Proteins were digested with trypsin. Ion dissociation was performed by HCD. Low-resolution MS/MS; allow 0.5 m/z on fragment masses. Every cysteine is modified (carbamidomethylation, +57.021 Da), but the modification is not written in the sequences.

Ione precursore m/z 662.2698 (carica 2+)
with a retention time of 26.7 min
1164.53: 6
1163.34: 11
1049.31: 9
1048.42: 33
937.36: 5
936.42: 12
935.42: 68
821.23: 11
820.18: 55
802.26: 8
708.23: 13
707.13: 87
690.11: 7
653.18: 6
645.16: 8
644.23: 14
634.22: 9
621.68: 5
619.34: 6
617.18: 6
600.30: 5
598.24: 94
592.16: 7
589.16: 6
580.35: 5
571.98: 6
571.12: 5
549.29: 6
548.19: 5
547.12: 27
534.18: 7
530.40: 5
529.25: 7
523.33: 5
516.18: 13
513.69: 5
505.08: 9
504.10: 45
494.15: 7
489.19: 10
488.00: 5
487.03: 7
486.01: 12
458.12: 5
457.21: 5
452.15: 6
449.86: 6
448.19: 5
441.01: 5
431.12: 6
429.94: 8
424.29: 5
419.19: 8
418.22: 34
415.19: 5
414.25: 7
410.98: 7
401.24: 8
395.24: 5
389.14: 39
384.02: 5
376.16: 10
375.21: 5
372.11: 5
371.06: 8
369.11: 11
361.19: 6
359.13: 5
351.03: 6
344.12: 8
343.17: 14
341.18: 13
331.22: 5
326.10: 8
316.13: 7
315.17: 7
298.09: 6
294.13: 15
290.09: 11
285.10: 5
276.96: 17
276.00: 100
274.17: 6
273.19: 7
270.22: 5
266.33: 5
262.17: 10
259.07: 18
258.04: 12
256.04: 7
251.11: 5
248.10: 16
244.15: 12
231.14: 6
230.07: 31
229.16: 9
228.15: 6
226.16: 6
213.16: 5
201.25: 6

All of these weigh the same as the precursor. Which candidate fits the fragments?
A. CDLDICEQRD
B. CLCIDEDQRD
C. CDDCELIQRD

(A)

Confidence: 0.99
Assignments: a2 = 248.10; b2-H2O = 258.04; b2 = 276.00; y2 = 290.09; a3 = 361.19; b3-H2O = 371.06; b3 = 389.14; y3 = 418.22; y3 isotope = 419.19; b4-H2O = 486.01; b4 = 504.10; b4 isotope = 505.08; y4-H2O = 529.25; y4 = 547.12; y4 isotope = 548.19; b5 = 617.18; y5 = 707.13; y5 isotope = 708.23; y6-H2O = 802.26; y6 = 820.18; y6 isotope = 821.23; y7 = 935.42; y7 isotope = 936.42; y8 = 1048.42; y8 isotope = 1049.31; y9 = 1163.34; y9 isotope = 1164.53